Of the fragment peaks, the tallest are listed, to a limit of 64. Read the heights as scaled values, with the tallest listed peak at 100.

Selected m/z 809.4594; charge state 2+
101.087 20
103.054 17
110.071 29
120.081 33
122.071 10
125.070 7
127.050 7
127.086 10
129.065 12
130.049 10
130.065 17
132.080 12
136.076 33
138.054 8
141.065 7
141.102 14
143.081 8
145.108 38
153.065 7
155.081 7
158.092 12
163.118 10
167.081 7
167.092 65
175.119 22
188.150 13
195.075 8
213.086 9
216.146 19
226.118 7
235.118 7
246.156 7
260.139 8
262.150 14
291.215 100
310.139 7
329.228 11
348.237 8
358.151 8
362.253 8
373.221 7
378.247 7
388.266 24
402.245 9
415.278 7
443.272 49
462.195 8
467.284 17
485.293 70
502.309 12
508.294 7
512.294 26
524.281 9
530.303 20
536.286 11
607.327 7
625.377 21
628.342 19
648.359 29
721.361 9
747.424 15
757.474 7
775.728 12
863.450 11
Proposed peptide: (itraq4)-ALNSIIDVYH(cam)K(itraq4)
Assignment confidence: fairly confident
Molecular formula: C68[13C]6H120N18[15N]2O20
Calculated mass: 1616.9130 Da
Precursor error: -5.4 ppm
Cleavages seen: 8 of 10
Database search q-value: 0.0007
Protein match: Protein S100-A8 (S100A8, P05109)
Residues: 8-18
Observed mass: 1616.904 Da
Order not fixed by the main ion series: I5-D7
Ion assignments:
101.087 20 ?
103.054 17 ?
110.071 29 Imm-H
120.081 33 ?
122.071 10 ?
125.070 7 ?
127.050 7 ?
127.086 10 ?
129.065 12 ?
130.049 10 ?
130.065 17 ?
132.080 12 ?
136.076 33 Imm-Y
138.054 8 ?
141.065 7 ?
141.102 14 ?
143.081 8 ?
145.108 38 tag ion
153.065 7 ?
155.081 7 ?
158.092 12 ?
163.118 10 ?
167.081 7 ?
167.092 65 ?
175.119 22 ?
188.150 13 a1
195.075 8 ?
213.086 9 ?
216.146 19 b1
226.118 7 ?
235.118 7 ?
246.156 7 ?
260.139 8 ?
262.150 14 ?
291.215 100 y1
310.139 7 ?
329.228 11 b2
348.237 8 ?
358.151 8 YH(cam) internal
362.253 8 ?
373.221 7 ?
378.247 7 ?
388.266 24 ?
402.245 9 ?
415.278 7 a3
443.272 49 b3
462.195 8 ?
467.284 17 y2-H2O
485.293 70 y2
502.309 12 a4
508.294 7 ?
512.294 26 b4-H2O
524.281 9 ?
530.303 20 b4
536.286 11 ?
607.327 7 ?
625.377 21 b5-H2O
628.342 19 ?
648.359 29 y3
721.361 9 ?
747.424 15 y4
757.474 7 ?
775.728 12 ?
863.450 11 ?

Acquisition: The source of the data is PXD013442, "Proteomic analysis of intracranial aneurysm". In terms of species, the sample is from Homo sapiens. Sample details: material: brain vessel tissue; groups in itraq mix: control and three intracranial aneurysm subgroups (pooled). The sample was digested using trypsin. Note that the data were acquired on LTQ Orbitrap with HCD fragmentation.